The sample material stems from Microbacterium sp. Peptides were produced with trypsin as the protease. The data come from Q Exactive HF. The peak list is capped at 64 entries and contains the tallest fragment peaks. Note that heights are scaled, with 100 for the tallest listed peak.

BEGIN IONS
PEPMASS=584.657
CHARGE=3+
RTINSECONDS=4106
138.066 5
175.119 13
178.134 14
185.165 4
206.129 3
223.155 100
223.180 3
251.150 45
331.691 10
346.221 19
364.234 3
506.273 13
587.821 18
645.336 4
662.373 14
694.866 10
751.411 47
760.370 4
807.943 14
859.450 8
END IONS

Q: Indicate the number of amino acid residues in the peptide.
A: 15 amino acid residues.

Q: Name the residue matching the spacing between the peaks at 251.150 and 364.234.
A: Peak-to-peak difference 113.084; matches leucine or isoleucine (L/I), residue mass 113.084.

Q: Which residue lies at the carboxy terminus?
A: Arginine, i.e. R.

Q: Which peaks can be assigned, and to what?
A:
175.12,y1
223.16,a2
251.15,b2
331.69,y5^2
346.22,b3-H2O
364.23,b3
506.27,y4
587.82,y10^2
645.34,y11^2
662.37,y5
694.87,y12^2
751.41,y13^2
760.37,y6-NH3
859.45,y7-NH3

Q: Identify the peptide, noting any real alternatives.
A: HILVDGQLVDRPSFR - 99%

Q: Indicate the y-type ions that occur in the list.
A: y1, y4, y5, y10, y11, y12 and y13.

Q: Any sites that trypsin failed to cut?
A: No, none.

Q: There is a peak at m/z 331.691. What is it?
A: m/z 331.691, ion y5^2, the last 5 residues (RPSFR), charge 2+.